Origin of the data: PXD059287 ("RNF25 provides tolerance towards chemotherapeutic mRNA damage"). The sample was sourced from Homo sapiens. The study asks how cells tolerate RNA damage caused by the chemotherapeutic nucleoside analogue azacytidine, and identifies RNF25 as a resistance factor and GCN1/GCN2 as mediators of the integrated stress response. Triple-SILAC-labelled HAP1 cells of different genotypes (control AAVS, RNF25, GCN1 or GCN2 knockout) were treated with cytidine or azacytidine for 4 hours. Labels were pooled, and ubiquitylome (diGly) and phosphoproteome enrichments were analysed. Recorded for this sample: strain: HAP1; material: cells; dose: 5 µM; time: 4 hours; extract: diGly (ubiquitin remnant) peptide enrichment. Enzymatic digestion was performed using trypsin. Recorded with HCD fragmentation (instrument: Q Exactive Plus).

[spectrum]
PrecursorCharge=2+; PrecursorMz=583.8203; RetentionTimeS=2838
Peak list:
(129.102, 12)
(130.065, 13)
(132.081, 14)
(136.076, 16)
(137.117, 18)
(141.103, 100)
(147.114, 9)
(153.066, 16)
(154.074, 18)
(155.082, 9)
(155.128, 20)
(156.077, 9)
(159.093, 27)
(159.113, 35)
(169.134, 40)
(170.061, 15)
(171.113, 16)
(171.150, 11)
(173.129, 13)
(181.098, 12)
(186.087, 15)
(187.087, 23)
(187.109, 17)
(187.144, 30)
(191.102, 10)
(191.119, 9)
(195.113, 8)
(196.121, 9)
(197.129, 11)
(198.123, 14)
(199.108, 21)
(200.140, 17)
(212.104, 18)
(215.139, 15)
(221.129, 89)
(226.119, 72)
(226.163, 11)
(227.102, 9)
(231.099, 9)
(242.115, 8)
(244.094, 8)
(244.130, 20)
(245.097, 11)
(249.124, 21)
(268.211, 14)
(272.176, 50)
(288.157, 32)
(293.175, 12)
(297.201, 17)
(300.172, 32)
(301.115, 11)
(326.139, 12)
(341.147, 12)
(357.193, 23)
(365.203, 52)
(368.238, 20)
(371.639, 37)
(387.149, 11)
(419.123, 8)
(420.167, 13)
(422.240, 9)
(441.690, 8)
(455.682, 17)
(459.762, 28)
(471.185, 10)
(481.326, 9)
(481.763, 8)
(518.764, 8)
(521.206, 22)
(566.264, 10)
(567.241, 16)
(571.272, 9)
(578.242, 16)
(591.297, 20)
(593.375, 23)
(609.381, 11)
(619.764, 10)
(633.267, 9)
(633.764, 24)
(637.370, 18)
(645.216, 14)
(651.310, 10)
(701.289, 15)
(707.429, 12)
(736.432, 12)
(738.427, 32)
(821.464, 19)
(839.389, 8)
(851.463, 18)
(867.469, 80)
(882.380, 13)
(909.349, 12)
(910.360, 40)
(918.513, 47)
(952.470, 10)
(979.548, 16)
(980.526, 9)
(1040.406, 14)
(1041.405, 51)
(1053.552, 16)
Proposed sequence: LWEEQLAAAK(+8.01) (confident)
Mods: a heavy SILAC label on K10 | Calculated monoisotopic mass: 1165.6223 Da | Matched intensity: 18% | Bond coverage: 9 of 9 | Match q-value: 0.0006 | Source protein: Glucosidase 2 subunit beta (PRKCSH, P14314) | Taxon: Homo sapiens | Observed mass: 1165.626 Da
Peaks accounted for: y1 at 155.128; y2 at 226.163; y3 at 297.201; y4 at 368.238; y5 at 481.326; y6 at 609.381; y7 at 738.427; y8 at 867.469; y9 at 1053.552; b2 at 300.172; y1-H2O at 137.117; y9-NH3²⁺ at 518.764; a2 at 272.176; immonium W at 159.093